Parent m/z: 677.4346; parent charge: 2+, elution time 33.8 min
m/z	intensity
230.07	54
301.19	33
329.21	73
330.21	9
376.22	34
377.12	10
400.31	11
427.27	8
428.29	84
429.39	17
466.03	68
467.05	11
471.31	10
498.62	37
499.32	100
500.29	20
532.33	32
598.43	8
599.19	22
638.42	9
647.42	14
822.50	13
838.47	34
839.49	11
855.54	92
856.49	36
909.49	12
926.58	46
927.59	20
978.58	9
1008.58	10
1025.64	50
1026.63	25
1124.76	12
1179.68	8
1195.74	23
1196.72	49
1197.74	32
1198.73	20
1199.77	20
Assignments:
376.22,y1 +K[TMT6plex]
532.33,y2 +R
855.54,y5 +PPE
926.58,y6 +A
1025.64,y7 +V
329.21,b1 +[TMT6plex]-V
428.29,b2 +V
499.32,b3 +A
822.50,b6 +PPE
978.58,b7 +R
838.47,y5-NH3
909.49,y6-NH3
1008.58,y7-NH3
301.19,a1
400.31,a2
471.31,a3
377.12,y1 M+1
429.39,b2 M+1
500.29,b3 M+1
839.49,y5-NH3 M+1
856.49,y5 M+1
927.59,y6 M+1
1026.63,y7 M+1
Proposed peptide: [TMT6plex]-VVAPPERK[TMT6plex] - 98%
Elemental formula: C56[13C]8H110N14[15N]2O15
Theoretical neutral mass: 1352.8546 Da
Share of listed intensity explained: 66%
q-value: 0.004
Observed mass: 1352.855 Da

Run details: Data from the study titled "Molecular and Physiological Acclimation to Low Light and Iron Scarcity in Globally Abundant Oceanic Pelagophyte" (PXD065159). The material is from Pelagomonas calceolata. The sample: strain: CCMP1756; material: cells; medium: Aquil synthetic seawater; mixed conditions: iron replete, deplete and resupply at high and low light, day and night, plus pooled reference; fraction: 3. The digestion used trypsin. The mass spectrometer used was LTQ Orbitrap Velos, with CID as the fragmentation method. The fragment scans are low resolution (about ±0.5 m/z).